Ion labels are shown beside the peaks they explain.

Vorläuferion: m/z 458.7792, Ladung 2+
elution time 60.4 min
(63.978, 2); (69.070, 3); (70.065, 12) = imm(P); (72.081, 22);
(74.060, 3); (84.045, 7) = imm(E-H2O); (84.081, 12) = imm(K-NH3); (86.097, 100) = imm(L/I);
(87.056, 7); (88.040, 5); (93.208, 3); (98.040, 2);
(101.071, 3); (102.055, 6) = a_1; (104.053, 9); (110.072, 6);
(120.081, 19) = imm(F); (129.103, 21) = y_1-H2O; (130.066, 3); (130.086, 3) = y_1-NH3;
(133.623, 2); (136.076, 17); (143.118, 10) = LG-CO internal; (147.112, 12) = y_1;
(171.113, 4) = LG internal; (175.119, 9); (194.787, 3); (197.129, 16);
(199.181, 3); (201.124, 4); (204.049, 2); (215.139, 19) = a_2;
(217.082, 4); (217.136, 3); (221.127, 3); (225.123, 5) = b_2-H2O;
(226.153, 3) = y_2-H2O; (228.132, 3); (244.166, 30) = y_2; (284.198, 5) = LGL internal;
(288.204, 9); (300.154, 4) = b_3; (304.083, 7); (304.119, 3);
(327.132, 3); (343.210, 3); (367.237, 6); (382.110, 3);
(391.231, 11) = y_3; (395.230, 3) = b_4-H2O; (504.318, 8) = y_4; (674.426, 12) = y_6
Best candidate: ELGLLFPK, confident, 99%
Precursor error: +1.0 ppm
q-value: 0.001
Neutral mass: 915.544 Da

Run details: Origin (species): Maribacter sp. MAR_2009_72. Sample details: strain: MAR_2009_72 (DSM 29384); material: cells; medium: HaHa_100V with 0.3 g/L casamino acids; treatment: galactose; dose: 2 g/L; time: harvest at OD600 0.25. Protease for the digest: trypsin. Acquisition details: instrument Q Exactive HF, fragmentation HCD.